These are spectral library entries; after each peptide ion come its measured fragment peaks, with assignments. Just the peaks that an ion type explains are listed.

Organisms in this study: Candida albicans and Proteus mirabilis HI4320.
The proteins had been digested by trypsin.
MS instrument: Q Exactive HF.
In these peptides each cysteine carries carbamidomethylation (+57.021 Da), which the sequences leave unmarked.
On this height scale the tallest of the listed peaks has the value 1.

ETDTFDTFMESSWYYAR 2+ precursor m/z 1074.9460
120.081=0.596 imm F
136.076=1.000 imm Y
158.093=0.129 y1-NH3
175.119=0.932 y1
231.097=0.151 b2
246.157=0.149 y2
328.116=0.170 b3-H2O
364.151=0.204 int DTF
392.193=0.156 y3-NH3
409.219=0.235 y3
429.163=0.381 b4-H2O
572.283=0.275 y4
932.422=0.300 y7
1061.462=0.294 y8
1192.507=0.277 y9
1339.586=0.159 y10
1340.595=0.204 y10 M+1
1440.625=0.286 y11
1555.643=0.151 y12
ID confidence: 0.99